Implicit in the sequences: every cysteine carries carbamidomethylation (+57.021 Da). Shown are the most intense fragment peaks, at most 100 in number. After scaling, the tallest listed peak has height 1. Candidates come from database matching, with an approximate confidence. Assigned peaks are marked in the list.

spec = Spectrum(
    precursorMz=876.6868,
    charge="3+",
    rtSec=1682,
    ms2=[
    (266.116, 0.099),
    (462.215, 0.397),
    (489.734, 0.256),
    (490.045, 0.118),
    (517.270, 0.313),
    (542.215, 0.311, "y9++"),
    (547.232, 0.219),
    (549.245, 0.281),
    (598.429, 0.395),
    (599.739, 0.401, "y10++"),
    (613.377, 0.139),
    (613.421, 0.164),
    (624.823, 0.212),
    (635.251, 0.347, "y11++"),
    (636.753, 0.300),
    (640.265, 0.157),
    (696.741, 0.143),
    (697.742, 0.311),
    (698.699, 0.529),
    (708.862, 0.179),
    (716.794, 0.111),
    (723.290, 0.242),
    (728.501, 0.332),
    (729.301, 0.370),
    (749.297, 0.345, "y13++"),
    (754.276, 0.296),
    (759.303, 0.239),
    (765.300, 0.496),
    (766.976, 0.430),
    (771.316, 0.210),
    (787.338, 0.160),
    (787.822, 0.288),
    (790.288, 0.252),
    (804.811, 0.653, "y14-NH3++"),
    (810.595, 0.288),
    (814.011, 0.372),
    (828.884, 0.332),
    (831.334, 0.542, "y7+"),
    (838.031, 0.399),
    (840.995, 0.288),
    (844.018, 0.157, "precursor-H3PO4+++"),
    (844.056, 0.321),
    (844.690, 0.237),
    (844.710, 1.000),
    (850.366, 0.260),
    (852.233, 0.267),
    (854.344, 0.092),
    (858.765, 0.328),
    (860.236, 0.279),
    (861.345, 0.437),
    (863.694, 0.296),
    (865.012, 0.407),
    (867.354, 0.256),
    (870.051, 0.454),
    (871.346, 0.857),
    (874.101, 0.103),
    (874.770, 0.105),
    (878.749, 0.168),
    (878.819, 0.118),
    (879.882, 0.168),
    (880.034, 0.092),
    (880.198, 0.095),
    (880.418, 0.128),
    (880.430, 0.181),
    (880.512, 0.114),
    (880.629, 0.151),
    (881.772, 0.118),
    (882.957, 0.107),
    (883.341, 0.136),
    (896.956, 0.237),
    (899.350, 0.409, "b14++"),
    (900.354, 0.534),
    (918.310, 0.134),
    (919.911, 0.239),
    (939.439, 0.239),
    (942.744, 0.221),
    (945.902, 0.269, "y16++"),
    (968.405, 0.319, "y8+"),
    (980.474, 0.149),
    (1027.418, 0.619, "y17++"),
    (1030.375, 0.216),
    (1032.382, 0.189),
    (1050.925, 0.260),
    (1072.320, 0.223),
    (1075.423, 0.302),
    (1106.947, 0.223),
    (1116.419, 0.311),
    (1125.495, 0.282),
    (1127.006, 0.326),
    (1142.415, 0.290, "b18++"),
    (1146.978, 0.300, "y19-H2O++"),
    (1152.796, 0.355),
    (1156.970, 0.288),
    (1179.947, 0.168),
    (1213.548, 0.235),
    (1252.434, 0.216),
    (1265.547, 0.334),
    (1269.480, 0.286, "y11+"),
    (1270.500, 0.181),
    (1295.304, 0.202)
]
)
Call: WMEQYQHQPMADDHGY[Phospho]DAVAR
Confidence: probable, 90%
Elemental formula: C110H155N32O38PS2; Monoisotopic mass: 2627.0359 Da; Precursor error: +1.0 ppm; Explained intensity: 19%; Cleavages seen: 9 of 20; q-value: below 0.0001; Protein: Zinc fingers and homeoboxes protein 2 (ZHX2, Q9Y6X8); Measured neutral mass: 2627.039 Da; Stretches of unproven order: W1-Q4, Q6-Q8, P9-M10, G15-A18, V19-R21

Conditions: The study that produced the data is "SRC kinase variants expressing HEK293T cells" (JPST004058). The sample was obtained from Homo sapiens. The sample: strain: HEK293T; material: cell lysate; extract: TiO2 phosphopeptide enrichment. enzyme=trypsin.